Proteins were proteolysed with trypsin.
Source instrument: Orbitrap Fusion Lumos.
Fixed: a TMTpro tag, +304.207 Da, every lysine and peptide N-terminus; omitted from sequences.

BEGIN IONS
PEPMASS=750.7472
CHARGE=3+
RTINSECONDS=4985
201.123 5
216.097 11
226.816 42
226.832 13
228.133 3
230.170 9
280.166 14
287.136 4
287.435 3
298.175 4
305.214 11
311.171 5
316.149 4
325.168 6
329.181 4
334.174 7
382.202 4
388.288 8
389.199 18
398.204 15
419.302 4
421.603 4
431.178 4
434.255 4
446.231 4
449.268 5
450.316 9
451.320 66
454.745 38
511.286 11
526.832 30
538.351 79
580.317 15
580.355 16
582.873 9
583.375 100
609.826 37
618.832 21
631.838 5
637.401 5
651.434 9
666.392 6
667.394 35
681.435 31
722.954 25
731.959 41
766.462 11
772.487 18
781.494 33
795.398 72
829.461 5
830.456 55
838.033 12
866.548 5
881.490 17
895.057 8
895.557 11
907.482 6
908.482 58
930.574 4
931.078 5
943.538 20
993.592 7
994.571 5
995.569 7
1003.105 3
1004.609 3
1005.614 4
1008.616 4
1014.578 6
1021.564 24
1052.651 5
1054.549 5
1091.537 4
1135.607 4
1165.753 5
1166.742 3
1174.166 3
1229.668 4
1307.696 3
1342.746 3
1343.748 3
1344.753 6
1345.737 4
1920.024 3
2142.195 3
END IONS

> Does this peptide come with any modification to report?
No, there is none to report.

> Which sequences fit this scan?
GSMSQLINTAIYSEK
Probability correct: 99%

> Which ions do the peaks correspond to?
mz,ion
287.14,NTA internal
305.21,tag ion
311.17,SQL-H2O internal
329.18,SQL internal
449.27,b2
451.32,y1
667.39,y3
795.40,b5
830.46,y4
908.48,b6
943.54,y5
1014.58,y6
1021.56,b7
1135.61,b8
1229.67,y8
1307.70,b10
1342.75,y9
1343.75,y9 isotope
Apparently also in the isolation window: ESVKIPVTVLGGAGSLDDISK, charge 4, m/z 750.20; its peaks: y2 538.35, y3 651.43, y4 766.46, y5 881.49, y6 994.57, b4 1052.65